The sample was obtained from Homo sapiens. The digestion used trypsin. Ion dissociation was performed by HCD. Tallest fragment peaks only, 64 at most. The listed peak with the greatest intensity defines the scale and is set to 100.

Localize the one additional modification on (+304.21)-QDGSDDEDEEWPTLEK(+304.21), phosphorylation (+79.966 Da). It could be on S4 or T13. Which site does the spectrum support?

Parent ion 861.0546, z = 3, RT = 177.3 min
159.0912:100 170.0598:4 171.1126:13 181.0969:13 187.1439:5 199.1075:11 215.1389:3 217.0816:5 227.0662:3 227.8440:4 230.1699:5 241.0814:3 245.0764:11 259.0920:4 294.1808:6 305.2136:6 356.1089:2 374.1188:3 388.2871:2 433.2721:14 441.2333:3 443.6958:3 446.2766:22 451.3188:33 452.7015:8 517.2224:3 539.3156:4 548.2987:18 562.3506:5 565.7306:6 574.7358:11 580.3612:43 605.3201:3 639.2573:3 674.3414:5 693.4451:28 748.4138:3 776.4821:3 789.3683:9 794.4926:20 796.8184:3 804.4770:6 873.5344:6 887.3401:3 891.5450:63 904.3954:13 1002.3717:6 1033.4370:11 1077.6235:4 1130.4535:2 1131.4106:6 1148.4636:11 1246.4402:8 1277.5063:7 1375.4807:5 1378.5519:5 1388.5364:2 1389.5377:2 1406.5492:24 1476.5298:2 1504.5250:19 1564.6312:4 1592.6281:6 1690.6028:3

The answer is S4, corresponding to (+304.21)-QDGS(+79.97)DDEDEEWPTLEK(+304.21). The signal assigned to y5++ at 446.2766, y4 at 794.4926 and y5 at 891.5450 is compatible with S4 and not with T13.

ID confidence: 0.99
Interpreted peaks: 451.3188 -> y1; 580.3612 -> y2; 693.4451 -> y3; 794.4926 -> y4; 891.5450 -> y5; 446.2766 -> y5++; 1077.6235 -> y6; 539.3156 -> y6++; 433.2721 -> b1; 548.2987 -> b2; 605.3201 -> b3; 887.3401 -> b5; 1002.3717 -> b6; 1131.4106 -> b7; 1246.4402 -> b8; 1375.4807 -> b9; 1504.5250 -> b10; 1690.6028 -> b11; 562.3506 -> y2-H2O; 776.4821 -> y4-H2O; 873.5344 -> y5-H2O; 674.3414 -> b4-H3PO4; 789.3683 -> b5-H3PO4; 904.3954 -> b6-H3PO4; 1033.4370 -> b7-H3PO4; 1148.4636 -> b8-H3PO4; 1277.5063 -> b9-H3PO4; 1406.5492 -> b10-H3PO4; 1592.6281 -> b11-H3PO4; 1476.5298 -> a10; 171.1126 -> internal-PT-CO; 181.0969 -> internal-PT-H2O; 187.1439 -> internal-TL-CO; 199.1075 -> internal-PT; 215.1389 -> internal-TL; 217.0816 -> internal-DE-CO; 227.0662 -> internal-DE-H2O; 241.0814 -> internal-EE-H2O; 245.0764 -> internal-DE; 259.0920 -> internal-EE; 356.1089 -> internal-EDE-H2O; 374.1188 -> internal-EDE; 441.2333 -> internal-PTLE; 159.0912 -> imm W; 305.2136 -> intact tag